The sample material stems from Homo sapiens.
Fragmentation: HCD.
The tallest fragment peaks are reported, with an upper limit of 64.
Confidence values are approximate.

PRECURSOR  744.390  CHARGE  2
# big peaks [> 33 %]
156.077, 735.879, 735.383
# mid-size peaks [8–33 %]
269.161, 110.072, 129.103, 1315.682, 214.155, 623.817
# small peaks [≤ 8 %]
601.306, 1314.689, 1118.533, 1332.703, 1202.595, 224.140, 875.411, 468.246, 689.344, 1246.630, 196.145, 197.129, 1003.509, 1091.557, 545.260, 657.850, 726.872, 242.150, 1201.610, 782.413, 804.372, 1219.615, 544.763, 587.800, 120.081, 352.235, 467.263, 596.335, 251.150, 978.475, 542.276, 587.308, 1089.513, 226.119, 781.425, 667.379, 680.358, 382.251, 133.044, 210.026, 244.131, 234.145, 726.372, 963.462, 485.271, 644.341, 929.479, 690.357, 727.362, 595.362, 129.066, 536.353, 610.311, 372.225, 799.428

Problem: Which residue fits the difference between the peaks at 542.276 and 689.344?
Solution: The step is 147.068; phenylalanine (F) has residue mass 147.068 and matches it.

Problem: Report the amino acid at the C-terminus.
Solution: H (histidine).

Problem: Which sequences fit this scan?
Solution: QLKDKADFC(+57.02)IIH
Reliability: 99%

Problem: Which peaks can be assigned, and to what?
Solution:
156.08: y1
735.88: precursor-NH3++
735.38: precursor-H2O++
269.16: y2
110.07: imm. H
1315.68: b11-NH3
214.16: a2
623.82: y10++
601.31: b10-H2O++
1314.69: b11-H2O
1118.53: y9
1332.70: b11
1202.60: b10-NH3
224.14: b2-H2O
875.41: y7
468.25: b4-NH3
689.34: y5
1246.63: y10
1003.51: y8
545.26: b9-NH3++
657.85: b11-H2O++
242.15: b2
1201.61: b10-H2O
782.41: b7-NH3
804.37: y6
1219.62: b10
544.76: b9-H2O++
120.08: imm. F
352.24: b3-H2O
467.26: b4-H2O
251.15: y2-H2O
542.28: y4
1089.51: b9-NH3
781.43: b7-H2O
667.38: b6-NH3
680.36: y11++
133.04: imm. C(cam)
244.13: internal-KD
485.27: b4
929.48: b8-NH3
595.36: b5-H2O
610.31: b10++
372.23: internal-KDK
799.43: b7

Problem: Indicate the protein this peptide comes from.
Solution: Myosin-10 (MYH10, P35580), residues 568 to 579; the same sequence is also encoded elsewhere (other genes: 1).

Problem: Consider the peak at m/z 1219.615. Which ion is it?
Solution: Ion b10 is the peak at m/z 1219.615: the first 10 residues (QLKDKADFCI), charge 1+.